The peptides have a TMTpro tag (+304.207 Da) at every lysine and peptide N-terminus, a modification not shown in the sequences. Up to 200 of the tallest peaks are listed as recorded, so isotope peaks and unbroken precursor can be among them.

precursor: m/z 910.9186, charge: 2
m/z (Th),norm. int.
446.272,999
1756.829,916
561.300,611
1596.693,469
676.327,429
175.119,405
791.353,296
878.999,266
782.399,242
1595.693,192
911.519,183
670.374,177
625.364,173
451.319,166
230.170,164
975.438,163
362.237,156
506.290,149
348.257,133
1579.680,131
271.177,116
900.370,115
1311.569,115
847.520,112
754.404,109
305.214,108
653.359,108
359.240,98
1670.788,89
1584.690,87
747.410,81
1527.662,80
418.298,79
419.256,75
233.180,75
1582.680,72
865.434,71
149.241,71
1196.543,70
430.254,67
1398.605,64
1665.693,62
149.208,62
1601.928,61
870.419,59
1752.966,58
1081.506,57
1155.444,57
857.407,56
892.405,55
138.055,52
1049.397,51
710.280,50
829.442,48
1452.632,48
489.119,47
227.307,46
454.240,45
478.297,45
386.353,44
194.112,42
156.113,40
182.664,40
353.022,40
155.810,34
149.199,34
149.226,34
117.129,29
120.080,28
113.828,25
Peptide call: GGSFEM[Oxidation]TDDDSAIR
Confidence: 99%
PTMs: oxidation on M6
Measured neutral mass: 1819.823 Da
Marked peaks: 175.119: y(1), 359.240: y(3), 446.272: y(4), 561.300: y(5), 676.327: y(6), 791.353: y(7), 892.405: y(8), 362.237: b(1), 419.256: b(2), 506.290: b(3), 653.359: b(4), 782.399: b(5), 271.177: y(2)-17, 975.438: y(9)-64, 865.434: b(6)-64, 1081.506: b(8)-64, 1196.543: b(9)-64, 1311.569: b(10)-64, 1398.605: b(11)-64, 478.297: a(3), 625.364: a(4), 754.404: a(5), 120.080: imm F, 305.214: tag ion

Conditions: Organism: Mus musculus. Tissue pulverised in liquid nitrogen; whole-tissue lysate in Laemmli buffer or low-soluble fraction after SDS/water washes; S-Trap trypsin digestion, TMT16plex labelling, high-pH RP fractionation; nano-LC C18 on Orbitrap Fusion Lumos, positive DDA. Conditions of this sample: strain: C57BL/6J; genotype: wild type; mixed in run: ages 6, 15, 24 and 30 months. Digestion enzyme: trypsin. Mass spectrometer used: Orbitrap Fusion Lumos.